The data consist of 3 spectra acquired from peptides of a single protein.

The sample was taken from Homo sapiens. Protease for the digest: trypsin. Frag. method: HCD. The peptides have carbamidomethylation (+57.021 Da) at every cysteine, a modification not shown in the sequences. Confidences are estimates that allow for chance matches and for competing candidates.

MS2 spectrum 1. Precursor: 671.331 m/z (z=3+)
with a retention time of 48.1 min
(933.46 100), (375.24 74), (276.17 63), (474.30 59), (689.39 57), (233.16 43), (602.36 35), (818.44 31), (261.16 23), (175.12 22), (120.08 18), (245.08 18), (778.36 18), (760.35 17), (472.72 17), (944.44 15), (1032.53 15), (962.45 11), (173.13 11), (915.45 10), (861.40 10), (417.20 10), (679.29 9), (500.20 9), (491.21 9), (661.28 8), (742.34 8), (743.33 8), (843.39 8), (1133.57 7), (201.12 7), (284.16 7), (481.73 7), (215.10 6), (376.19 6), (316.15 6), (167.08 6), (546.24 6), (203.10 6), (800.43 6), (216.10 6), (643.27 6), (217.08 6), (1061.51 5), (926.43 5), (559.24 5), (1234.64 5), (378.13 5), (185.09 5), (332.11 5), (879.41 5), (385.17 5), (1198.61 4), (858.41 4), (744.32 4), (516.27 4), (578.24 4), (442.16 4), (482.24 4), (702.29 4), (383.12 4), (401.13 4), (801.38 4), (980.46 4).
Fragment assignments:
  175.12 y1+
  276.17 y2+
  375.24 y3+
  474.30 y4+
  602.36 y5+
  689.39 y6+
  818.44 y7+
  933.46 y8+
  1032.53 y9+
  1133.57 y10+
  261.16 b2+
  376.19 b3+
  491.21 b4+
  578.24 b5+
  679.29 b6+
  778.36 b7+
  879.41 b8+
  980.46 b9+
  800.43 y7-H2O+
  915.45 y8-H2O+
  661.28 b6-H2O+
  760.35 b7-H2O+
  861.40 b8-H2O+
  962.45 b9-H2O+
  1061.51 b10-H2O+
  233.16 a2+
  173.13 internal TV-CO
  185.09 internal TT-H2O
  201.12 internal TV
  203.10 internal TT
  215.10 internal VD
  216.10 internal SQ
  217.08 internal ES
  245.08 internal DE
  316.15 internal TVD
  332.11 internal DES
  378.13 internal FDD
  417.20 internal TTVD
  120.08 immonium F
Sequences that fit:
1) LFDDSTVTTVDESQVVTR	very strong, 99%

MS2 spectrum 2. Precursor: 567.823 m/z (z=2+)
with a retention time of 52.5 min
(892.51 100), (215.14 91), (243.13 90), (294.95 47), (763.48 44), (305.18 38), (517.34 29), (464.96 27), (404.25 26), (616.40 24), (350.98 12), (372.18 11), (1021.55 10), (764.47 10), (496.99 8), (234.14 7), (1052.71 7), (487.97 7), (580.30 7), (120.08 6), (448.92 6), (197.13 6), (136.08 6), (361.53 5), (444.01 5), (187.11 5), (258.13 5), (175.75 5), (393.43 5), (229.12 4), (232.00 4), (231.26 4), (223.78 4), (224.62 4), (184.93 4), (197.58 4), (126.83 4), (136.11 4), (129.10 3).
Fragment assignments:
  234.14 y2+
  305.18 y3+
  404.25 y4+
  517.34 y5+
  616.40 y6+
  763.48 y7+
  892.51 y8+
  1021.55 y9+
  243.13 b2+
  372.18 b3+
  129.10 y1-H2O+
  215.14 a2+
  120.08 immonium F
Sequences that fit:
1) LQ[Deamidated]EFVLVASK	very strong, 99%

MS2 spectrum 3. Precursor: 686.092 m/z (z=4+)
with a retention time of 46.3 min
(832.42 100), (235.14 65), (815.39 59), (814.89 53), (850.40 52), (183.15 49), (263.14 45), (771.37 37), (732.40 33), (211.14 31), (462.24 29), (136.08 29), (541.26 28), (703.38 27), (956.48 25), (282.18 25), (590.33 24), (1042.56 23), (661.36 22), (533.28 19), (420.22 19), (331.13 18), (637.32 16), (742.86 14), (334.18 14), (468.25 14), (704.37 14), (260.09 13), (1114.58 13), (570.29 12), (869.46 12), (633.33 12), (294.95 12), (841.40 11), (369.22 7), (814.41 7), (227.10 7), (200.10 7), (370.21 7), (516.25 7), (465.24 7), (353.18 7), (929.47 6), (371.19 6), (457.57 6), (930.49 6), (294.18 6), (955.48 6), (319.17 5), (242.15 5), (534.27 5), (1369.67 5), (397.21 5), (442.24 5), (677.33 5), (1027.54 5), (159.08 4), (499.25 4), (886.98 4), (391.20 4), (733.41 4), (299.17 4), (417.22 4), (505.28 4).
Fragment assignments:
  319.17 y3+
  420.22 y4+
  590.33 y6+
  661.36 y7+
  732.40 y8+
  869.46 y9+
  956.48 y10+
  1027.54 y11+
  1369.67 y15+
  742.86 y16++
  771.37 y17++
  814.89 y18++
  850.40 y19++
  955.48 y21++
  637.32 y21+++
  263.14 b2+
  334.18 b3+
  462.24 b4+
  533.28 b5+
  703.38 b7+
  832.42 b8+
  929.47 b9+
  1042.56 b10+
  841.40 y19-H2O++
  516.25 b5-NH3+
  814.41 b8-H2O+
  815.39 b8-NH3+
  235.14 a2+
  505.28 a5+
  159.08 internal AS
  183.15 internal PL-CO
  200.10 internal AQ
  211.14 internal PL
  227.10 internal EP
  242.15 internal AGL
  260.09 internal SGD
  282.18 internal PLA
  299.17 internal VAQ
  331.13 internal ASGD
  369.22 internal PLAS
  370.21 internal VAQA
  371.19 internal AGLE
  397.21 internal GLEP
  541.26 internal PLASGD
  136.08 immonium Y
Sequences that fit:
1) YVAQAGLEPLASGDPSASASHAAGITGSR	very strong, 99%

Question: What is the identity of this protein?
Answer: Ubiquitin carboxyl-terminal hydrolase 19 (USP19, O94966).

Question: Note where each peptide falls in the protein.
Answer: YVAQAGLEPLASGDPSASASHAAGITGSR (47-75), LQEFVLVASK (1029-1038), LFDDSTVTTVDESQVVTR (1187-1204).

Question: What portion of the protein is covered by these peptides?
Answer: 4%, that is 57 of 1318 residues.